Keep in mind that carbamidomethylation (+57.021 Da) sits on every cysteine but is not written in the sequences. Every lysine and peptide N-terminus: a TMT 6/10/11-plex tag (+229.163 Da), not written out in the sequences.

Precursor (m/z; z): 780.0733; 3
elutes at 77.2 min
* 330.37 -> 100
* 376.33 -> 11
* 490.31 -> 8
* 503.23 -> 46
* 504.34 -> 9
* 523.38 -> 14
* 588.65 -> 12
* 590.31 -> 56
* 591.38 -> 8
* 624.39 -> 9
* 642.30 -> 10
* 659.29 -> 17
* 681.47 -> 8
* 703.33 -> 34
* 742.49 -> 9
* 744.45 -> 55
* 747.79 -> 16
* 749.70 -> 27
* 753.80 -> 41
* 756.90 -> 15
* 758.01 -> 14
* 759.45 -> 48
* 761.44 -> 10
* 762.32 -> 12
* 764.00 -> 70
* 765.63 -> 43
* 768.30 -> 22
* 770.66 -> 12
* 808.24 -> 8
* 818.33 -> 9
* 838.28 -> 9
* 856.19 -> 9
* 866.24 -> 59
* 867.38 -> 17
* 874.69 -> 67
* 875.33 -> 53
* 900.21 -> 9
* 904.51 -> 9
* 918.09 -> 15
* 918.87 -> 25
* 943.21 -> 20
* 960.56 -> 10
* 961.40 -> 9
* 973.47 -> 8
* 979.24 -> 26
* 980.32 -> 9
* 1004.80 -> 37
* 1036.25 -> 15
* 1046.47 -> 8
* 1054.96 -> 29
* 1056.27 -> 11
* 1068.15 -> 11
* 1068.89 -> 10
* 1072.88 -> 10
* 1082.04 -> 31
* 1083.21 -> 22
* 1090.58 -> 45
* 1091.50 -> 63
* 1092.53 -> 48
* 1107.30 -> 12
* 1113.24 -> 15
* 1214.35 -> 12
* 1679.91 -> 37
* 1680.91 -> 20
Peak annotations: 503.23 (y4); 659.29 (y5 +R); 330.37 (y5++); 960.56 (y8 +SVD); 818.33 (y14++); 874.69 (y15++ +L); 1004.80 (y18++ +SGD); 590.31 (b4); 703.33 (b5 +L); 866.24 (b6 +Y); 490.31 (b7++ +L); 1679.91 (b14); 918.87 (b15++ +R); 642.30 (y5-NH3); 1090.58 (b8-NH3); 624.39 (b10-H2O++); 504.34 (y4 iso1); 591.38 (b4 iso1); 867.38 (b6 iso1); 1680.91 (b14 iso1)
Candidate peptides: {"TSGDLYLQTGLSVDRPCAR": "99%"}
Mods: only the fixed ones
Elemental formula: C96[13C]4H165N28[15N]O33S
Intensity explained: 40%
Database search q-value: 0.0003
Protein: Tectonin beta-propeller repeat-containing protein 2 (TECPR2, O15040)
Taxon: Homo sapiens
Order taken from the database: S2-D4, Q8-L11, S12-D14, P16-R19

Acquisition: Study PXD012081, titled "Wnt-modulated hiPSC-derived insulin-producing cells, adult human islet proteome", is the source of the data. This sample is of Homo sapiens origin. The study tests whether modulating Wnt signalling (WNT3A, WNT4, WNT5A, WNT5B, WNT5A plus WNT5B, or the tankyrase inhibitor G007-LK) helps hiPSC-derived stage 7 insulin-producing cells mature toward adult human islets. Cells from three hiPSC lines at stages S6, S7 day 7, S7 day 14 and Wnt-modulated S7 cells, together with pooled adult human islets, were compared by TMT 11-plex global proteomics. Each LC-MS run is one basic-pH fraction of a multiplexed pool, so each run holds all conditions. Experimental condition: run type: fraction series; material: hiPSC-derived pancreatic endocrine cells and adult pancreatic islets (mixed in TMT pool); extract: basic pH reversed-phase peptide fraction. Digested with trypsin. For these measurements the instrument was Orbitrap Fusion and fragmentation was done by CID. The fragment scans are low resolution (about ±0.5 m/z).